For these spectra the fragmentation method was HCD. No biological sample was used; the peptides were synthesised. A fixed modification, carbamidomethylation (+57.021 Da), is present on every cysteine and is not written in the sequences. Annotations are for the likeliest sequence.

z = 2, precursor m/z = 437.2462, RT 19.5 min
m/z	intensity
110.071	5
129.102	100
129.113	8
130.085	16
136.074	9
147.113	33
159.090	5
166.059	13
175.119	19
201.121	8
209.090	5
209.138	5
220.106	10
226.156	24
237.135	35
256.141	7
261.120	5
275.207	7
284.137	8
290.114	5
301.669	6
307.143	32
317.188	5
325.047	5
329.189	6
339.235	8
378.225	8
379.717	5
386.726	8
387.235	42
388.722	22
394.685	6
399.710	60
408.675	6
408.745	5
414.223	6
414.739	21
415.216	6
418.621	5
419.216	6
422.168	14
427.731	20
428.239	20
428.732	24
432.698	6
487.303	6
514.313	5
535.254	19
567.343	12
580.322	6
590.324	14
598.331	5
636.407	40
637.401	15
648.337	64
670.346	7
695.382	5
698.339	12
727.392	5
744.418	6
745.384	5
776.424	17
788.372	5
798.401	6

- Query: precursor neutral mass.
  872.478 Da [(m/z − 1.00728) × 2].

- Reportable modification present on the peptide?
  No, nothing to report.

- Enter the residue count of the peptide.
  Length: 7 residues.

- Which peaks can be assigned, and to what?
  147.113 y_1, 307.143 y_2, 422.168 y_3, 535.254 y_4, 648.337 y_5, 776.424 y_6, 388.722 y_6²⁺, 226.156 b_2, 339.235 b_3, 567.343 b_5, 727.392 b_6, 129.102 y_1-H2O, 130.085 y_1-NH3, 290.114 y_2-NH3, 379.717 y_6-H2O²⁺, 428.239 precursor-H2O²⁺, 428.732 precursor-NH3²⁺

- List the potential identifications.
  PKLLDCK, secure